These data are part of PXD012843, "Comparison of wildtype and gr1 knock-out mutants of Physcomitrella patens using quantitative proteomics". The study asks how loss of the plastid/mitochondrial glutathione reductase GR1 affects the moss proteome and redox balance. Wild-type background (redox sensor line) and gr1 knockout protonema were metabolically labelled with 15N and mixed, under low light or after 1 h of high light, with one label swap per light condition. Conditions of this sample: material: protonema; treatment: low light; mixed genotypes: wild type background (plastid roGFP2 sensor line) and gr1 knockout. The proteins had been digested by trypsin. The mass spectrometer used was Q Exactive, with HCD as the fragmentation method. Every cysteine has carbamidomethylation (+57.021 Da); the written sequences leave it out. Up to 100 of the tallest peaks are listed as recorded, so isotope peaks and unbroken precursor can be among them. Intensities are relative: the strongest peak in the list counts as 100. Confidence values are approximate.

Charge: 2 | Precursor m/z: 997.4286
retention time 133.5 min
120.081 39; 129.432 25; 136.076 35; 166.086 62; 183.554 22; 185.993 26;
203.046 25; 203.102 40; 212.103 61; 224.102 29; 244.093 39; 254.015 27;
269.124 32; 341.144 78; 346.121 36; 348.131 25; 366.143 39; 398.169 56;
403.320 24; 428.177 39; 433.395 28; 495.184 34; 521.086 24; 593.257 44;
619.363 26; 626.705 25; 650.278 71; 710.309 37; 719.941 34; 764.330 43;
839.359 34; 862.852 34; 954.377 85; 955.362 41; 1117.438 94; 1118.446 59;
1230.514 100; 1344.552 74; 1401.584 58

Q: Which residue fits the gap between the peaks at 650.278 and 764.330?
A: Taking the difference yields 114.052, in agreement with asparagine (N), residue mass 114.043.

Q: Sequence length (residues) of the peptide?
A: Its length is 17 residues.

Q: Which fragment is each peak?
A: 1230.514 [b10], 1117.438 [b9], 954.377 [b8], 341.144 [int PNE], 1344.552 [b11], 650.278 [y6], 166.086 [y1], 212.103 [int PN], 1118.446 [b9 13C], 1401.584 [b12], 398.169 [int GPNE], 593.257 [y5], 764.330 [y7], 203.102 [a2], 428.177 [int PNES], 120.081 [imm F], 244.093 [int NE], 710.309 [b6], 346.121 [b3], 136.076 [imm Y], 839.359 [b7], 862.852 [b15-17(2+)], 269.124 [int NGP]

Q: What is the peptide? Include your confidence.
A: TEDINHEDYLNGPNESF 0.99

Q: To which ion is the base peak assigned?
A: m/z 1230.514 is identified as b10, representing the first 10 residues (TEDINHEDYL), charge 1+.